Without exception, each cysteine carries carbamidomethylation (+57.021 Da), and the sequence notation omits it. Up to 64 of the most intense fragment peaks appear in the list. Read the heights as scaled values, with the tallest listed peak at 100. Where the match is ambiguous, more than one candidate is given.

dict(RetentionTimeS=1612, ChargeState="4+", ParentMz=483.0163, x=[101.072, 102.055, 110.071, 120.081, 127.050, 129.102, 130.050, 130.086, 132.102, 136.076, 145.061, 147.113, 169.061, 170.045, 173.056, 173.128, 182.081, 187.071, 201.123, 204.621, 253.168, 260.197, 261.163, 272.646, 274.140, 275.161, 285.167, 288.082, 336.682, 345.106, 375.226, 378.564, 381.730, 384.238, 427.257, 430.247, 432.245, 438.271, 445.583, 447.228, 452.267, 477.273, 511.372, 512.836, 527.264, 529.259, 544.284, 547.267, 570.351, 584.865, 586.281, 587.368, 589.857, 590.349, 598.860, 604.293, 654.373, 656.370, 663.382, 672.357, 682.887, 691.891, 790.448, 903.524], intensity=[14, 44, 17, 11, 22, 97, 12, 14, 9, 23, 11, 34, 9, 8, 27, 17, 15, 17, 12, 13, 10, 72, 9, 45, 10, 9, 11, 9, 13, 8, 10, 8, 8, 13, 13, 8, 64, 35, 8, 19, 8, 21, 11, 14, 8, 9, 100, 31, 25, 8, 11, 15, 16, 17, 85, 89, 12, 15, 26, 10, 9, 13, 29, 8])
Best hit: LRIKKSIQGDGEGDGDLK
Match probability: 0.99
Mods: none
Precursor error: +1.8 ppm
Neutral mass: 1928.036 Da
Ions assigned: y1 (147.11) | y2 (260.20) | y3 (375.23) | y4 (432.25) | y5 (547.27) | y5^2+ (274.14) | y6 (604.29) | b4 (511.37) | b9^2+ (512.84) | b10^2+ (570.35) | b11^2+ (598.86) | b12^2+ (663.38) | b13^2+ (691.89) | y1-18 (129.10) | y1-17 (130.09) | y5-18 (529.26) | y6-18 (586.28) | b2-17 (253.17) | b11-18^2+ (589.86) | b11-17^2+ (590.35) | b12-18^2+ (654.37) | b13-18^2+ (682.89) | internal GD-28 (145.06) | internal GE-18 (169.06) | internal GD (173.06) | internal SI-28 (173.13) | internal GE (187.07) | internal SI (201.12) | internal DGD (288.08) | internal GDGD (345.11) | immonium Q (101.07) | immonium E (102.06)

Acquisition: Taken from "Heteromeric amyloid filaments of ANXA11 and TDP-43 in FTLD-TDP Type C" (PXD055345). Organism of origin: Homo sapiens. Sample conditions: material: prefrontal cortex, sarkosyl-insoluble filament extract; clinical group: FTLD-TDP type C; extract: sarkosyl-insoluble, chymotrypsin digest; fraction: 3. The protease here was chymotrypsin. Instrument: Q Exactive Plus; fragmentation: HCD.